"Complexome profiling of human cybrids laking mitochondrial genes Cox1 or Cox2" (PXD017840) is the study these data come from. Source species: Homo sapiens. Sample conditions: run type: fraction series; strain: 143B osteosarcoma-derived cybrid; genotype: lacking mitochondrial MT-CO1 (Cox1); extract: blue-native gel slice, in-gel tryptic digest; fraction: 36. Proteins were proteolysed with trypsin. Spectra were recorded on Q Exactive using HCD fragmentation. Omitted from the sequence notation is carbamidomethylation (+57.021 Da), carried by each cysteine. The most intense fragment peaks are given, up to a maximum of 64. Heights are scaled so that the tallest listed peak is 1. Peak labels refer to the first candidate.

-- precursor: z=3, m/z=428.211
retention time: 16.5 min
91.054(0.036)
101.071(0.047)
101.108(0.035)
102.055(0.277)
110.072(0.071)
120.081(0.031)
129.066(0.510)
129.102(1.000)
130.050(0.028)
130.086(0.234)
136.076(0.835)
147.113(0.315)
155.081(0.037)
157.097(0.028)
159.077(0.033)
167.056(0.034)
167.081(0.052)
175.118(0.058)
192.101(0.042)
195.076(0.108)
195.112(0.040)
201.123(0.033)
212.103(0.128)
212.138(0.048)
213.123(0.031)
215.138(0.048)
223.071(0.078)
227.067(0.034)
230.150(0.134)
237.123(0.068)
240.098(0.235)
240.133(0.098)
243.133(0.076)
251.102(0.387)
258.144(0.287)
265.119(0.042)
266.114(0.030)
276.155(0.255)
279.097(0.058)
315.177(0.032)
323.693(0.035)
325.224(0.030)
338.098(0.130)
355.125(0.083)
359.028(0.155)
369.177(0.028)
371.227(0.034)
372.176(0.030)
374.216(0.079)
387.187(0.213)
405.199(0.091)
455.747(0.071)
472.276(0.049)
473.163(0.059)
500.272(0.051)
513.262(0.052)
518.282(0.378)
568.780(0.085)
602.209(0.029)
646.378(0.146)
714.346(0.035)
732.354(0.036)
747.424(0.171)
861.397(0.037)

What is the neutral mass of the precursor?
Evaluating 3 × (m/z − 1.00728) gives 1281.611 Da.

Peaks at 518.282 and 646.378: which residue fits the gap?
The peaks are 128.096 apart, matching lysine (K) with residue mass 128.095.

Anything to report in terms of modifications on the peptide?
None.

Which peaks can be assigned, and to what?
y1-H2O at 129.10, Imm-Y at 136.08, DY-CO internal at 251.10, y4 at 518.28, y1 at 147.11, y2-H2O at 258.14, a1 at 102.06, y2 at 276.16, b2-H2O at 240.10, y1-NH3 at 130.09, y3-H2O at 387.19, y6 at 747.42, y5 at 646.38, TK internal at 230.15, y3 at 405.20, y9-NH3^2 at 568.78, b3-H2O at 355.13, y6^2 at 374.22, LE internal at 243.13, y7^2 at 455.75, YT-CO internal at 237.12, DY internal at 279.10, y8^2 at 513.26, y4-H2O at 500.27, TKLE internal at 472.28, LE-CO internal at 215.14, TK-H2O internal at 212.14, Imm-Q at 101.07, YT internal at 265.12, b7-NH3 at 861.40, y5^2 at 323.69, Imm-K at 101.11, KLE internal at 371.23, y5-NH3^2 at 315.18, LEE internal at 372.18

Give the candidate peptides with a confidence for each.
1. EQDYTKLEEK (almost certain)

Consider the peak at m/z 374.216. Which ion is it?
Identity of m/z 374.216: y6^2 - the last 6 residues (TKLEEK), charge 2+.

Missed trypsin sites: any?
Total missed: 1 (after K6).